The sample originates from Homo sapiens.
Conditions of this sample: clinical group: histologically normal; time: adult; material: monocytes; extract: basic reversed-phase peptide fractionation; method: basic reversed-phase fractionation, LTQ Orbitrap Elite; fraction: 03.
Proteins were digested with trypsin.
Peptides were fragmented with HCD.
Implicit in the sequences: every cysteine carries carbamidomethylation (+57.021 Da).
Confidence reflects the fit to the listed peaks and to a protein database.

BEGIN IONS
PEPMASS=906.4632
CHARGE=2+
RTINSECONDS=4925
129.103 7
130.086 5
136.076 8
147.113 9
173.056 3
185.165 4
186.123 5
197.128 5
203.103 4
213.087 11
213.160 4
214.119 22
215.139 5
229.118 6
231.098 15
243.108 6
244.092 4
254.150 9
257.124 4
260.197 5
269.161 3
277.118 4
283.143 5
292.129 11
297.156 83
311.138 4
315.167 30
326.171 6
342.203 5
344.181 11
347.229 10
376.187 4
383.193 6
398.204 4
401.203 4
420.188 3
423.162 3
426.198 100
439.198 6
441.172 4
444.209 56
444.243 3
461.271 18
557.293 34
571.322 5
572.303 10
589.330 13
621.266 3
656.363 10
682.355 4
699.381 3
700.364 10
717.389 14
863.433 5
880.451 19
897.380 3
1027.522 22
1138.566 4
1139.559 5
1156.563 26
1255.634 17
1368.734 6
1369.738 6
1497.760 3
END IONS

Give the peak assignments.
147.113: y1
260.197: y2
347.229: y3
461.271: y4
589.330: y5
717.389: y6
880.451: y7
1027.522: y8
1156.563: y9
1255.634: y10
1497.760: y12
214.119: b2
315.167: b3
444.209: b4
557.293: b5
656.363: b6
129.103: y1-H2O
130.086: y1-NH3
444.243: y4-NH3
571.322: y5-H2O
572.303: y5-NH3
699.381: y6-H2O
700.364: y6-NH3
863.433: y7-NH3
297.156: b3-H2O
426.198: b4-H2O
186.123: a2
185.165: int(LV-CO)
197.128: int(LT-H2O)
203.103: int(TE-CO)
213.087: int(TE-H2O)
213.160: int(LV)
215.139: int(LT)
229.118: int(VE)
231.098: int(TE)
243.108: int(QN)
257.124: int(QQ)
277.118: int(EF)
283.143: int(FY-CO)
292.129: int(YQ)
311.138: int(FY)
326.171: int(LTE-H2O)
342.203: int(ELV)
344.181: int(LTE)
376.187: int(VEF)
420.188: int(YQQ)
439.198: int(FYQ)
136.076: imm(Y)

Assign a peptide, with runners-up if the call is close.
[Carbamyl]-GLTELVEFYQQNSLK
Conf.: near certain, 99%
Other possibilities: none close

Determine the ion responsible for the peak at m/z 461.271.
The m/z 461.271 peak is y4, meaning the last 4 residues (NSLK), charge 1+.

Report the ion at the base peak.
That's b4-H2O at m/z 426.198, in other words the first 4 residues (GLTE), charge 1+ after loss of water.

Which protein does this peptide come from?
Proto-oncogene vav (VAV1, P15498), residues 737 to 751.